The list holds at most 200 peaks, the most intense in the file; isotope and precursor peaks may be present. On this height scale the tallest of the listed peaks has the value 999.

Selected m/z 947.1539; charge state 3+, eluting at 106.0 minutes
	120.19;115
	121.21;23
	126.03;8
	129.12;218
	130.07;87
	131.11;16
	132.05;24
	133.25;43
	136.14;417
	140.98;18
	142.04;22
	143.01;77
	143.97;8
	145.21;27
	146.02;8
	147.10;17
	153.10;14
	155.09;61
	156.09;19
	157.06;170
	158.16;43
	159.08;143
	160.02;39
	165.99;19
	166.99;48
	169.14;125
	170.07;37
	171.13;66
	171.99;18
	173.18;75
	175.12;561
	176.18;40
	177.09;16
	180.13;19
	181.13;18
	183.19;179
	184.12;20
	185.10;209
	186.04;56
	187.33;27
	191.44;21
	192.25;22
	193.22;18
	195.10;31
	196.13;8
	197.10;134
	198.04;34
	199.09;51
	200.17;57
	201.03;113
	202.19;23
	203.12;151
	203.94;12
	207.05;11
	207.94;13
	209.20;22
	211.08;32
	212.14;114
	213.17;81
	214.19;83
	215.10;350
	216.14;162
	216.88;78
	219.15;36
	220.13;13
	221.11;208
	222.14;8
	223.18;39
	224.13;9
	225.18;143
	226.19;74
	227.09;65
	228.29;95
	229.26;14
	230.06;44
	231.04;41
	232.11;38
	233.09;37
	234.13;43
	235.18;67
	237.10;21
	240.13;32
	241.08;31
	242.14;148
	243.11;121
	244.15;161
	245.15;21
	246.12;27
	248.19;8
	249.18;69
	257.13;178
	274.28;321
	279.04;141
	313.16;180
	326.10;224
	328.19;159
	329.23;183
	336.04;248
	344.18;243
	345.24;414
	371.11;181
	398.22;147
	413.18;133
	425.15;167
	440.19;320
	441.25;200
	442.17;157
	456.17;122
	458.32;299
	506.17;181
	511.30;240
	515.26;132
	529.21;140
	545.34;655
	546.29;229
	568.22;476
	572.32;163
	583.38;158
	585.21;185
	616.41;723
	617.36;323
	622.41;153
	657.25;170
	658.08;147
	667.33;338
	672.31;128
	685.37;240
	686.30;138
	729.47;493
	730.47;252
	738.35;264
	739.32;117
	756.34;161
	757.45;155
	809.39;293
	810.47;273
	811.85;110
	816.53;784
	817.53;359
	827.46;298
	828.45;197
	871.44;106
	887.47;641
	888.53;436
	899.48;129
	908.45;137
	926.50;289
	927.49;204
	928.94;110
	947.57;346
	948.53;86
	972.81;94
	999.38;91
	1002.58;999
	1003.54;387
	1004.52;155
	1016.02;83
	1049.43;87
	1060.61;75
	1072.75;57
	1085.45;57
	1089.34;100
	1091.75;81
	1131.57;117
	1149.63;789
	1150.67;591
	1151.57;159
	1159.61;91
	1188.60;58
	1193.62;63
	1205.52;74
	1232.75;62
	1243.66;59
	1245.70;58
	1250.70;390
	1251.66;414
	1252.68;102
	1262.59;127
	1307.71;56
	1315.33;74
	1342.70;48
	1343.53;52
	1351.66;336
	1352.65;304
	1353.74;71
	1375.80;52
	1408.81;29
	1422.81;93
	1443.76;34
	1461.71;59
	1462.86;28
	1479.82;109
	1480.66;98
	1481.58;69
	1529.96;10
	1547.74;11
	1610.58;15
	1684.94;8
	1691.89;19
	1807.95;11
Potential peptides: {"ELTGGAGVAAVYDGVGATTFDASLASLAVR": "near certain, 99%"}
Modifications: none | Error: -0.0 ppm | Residues the ladder does not order: E1-T3, G4-A6, G7-V8, Y12-V15
Annotated peaks:
ion	m/z
imm. F	120.19
imm. Y	136.14
y1+	175.12
a2+	215.10
b2-H2O+	225.18
y2-NH3+	257.13
y2+	274.28
b3-H2O+	326.10
y3-NH3+	328.19
b3+	344.18
y3+	345.24
b5-H2O+	440.19
y4+	458.32
b6-H2O+	511.30
b6+	529.21
y5+	545.34
y5+ isotope	546.29
b7-H2O+	568.22
y6+	616.41
y6+ isotope	617.36
b8-H2O+	667.33
b8+	685.37
b8+ isotope	686.30
y7+	729.47
y7+ isotope	730.47
b9-H2O+	738.35
b9-H2O+ isotope	739.32
b9+	756.34
b10-H2O+	809.39
y8+	816.53
y8+ isotope	817.53
b10+	827.46
b10+ isotope	828.45
y9+	887.47
y9+ isotope	888.53
b11-H2O+	908.45
b11+	926.50
b11+ isotope	927.49
y10+	1002.58
y10+ isotope	1003.54
y11+	1149.63
y11+ isotope	1150.67
y12-H2O+	1232.75
b14-H2O+	1243.66
y12+	1250.70
b15-H2O+	1342.70
y13+	1351.66
y13+ isotope	1352.65
y14+	1422.81
y15+	1479.82
y15+ isotope	1480.66

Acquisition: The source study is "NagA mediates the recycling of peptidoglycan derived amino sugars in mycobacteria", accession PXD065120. Biological source: Mycolicibacterium smegmatis. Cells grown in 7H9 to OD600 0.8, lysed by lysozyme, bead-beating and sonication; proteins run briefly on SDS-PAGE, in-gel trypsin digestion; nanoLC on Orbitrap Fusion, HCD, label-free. Conditions of this sample: material: whole cells; medium: Middlebrook 7H9; time: mid-exponential phase (OD600 0.8); genotype: nagA deletion mutant. Proteolysis: trypsin. Source instrument: Orbitrap Fusion. Fragment tolerance: 0.5 m/z.